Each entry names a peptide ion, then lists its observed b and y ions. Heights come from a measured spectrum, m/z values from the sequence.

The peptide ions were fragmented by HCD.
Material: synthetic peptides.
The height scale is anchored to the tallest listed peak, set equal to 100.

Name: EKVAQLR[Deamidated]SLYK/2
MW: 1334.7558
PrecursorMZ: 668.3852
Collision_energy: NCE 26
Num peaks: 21
147.113 29 y(1)
258.145 35 b(2)
310.176 34 y(2)
357.213 93 b(3)
423.260 8 y(3)
428.250 19 b(4)
510.292 66 y(4)
539.816 4 y(9) 2+
556.309 11 b(5)
595.332 5 b(10) 2+
603.864 31 y(10) 2+
667.377 38 y(5)
669.393 14 b(6)
780.461 37 y(6)
826.478 5 b(7)
908.520 38 y(7)
913.510 2 b(8)
979.557 100 y(8)
1026.594 10 b(9)
1078.625 84 y(9)
1189.658 9 b(10)

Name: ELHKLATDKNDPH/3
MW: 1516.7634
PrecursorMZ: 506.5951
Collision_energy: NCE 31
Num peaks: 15
156.077 30 y(1)
253.130 100 y(2)
305.651 3 y(5) 2+
380.193 9 b(3)
482.199 4 y(4)
508.288 3 b(4)
518.793 3 b(9) 2+
569.796 7 y(10) 2+
575.814 4 b(10) 2+
621.372 2 b(5)
633.328 62 b(11) 2+
638.326 7 y(11) 2+
692.409 2 b(6)
725.321 2 y(6)
1010.490 2 y(9)

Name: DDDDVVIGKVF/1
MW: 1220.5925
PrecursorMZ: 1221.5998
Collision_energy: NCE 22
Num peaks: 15
393.250 8 y(3)
450.271 34 y(4)
461.115 4 b(4)
560.183 23 b(5)
563.355 28 y(5)
659.252 43 b(6)
662.424 12 y(6)
761.492 8 y(7)
772.336 28 b(7)
829.357 10 b(8)
876.519 6 y(8)
957.452 14 b(9)
991.546 8 y(9)
1056.521 100 b(10)
1106.573 4 y(10)

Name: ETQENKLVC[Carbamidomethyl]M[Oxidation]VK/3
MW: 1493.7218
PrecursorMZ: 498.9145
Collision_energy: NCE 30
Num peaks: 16
147.113 21 y(1)
231.098 11 b(2)
246.181 8 y(2)
277.127 6 y(4) 2+
326.661 8 y(5) 2+
393.217 10 y(3)
422.214 2 b(7) 2+
447.251 16 y(7) 2+
504.272 37 y(8) 2+
553.247 100 y(4)
568.794 41 y(9) 2+
632.823 32 y(10) 2+
652.316 88 y(5)
683.347 17 y(11) 2+
765.400 42 y(6)
893.495 3 y(7)

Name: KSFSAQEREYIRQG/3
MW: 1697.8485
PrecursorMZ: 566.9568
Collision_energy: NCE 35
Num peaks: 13
204.098 2 y(2)
216.134 3 b(2)
360.199 3 y(3)
461.249 6 y(7) 2+
473.283 3 y(4)
589.799 2 y(9) 2+
625.318 6 y(10) 2+
636.346 3 y(5)
668.834 19 y(11) 2+
742.368 40 y(12) 2+
748.386 2 b(12) 2+
765.389 2 y(6)
785.884 100 y(13) 2+

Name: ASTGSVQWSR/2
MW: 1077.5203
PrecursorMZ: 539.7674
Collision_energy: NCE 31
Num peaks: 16
159.076 32 b(2)
175.119 34 y(1)
262.151 22 y(2)
338.182 4 y(5) 2+
404.178 3 b(5)
410.209 4 y(7) 2+
448.230 50 y(3)
460.733 24 y(8) 2+
504.249 4 y(9) 2+
576.289 83 y(4)
675.357 43 y(5)
762.389 55 y(6)
819.411 100 y(7)
904.416 9 b(9)
920.458 43 y(8)
1007.490 4 y(9)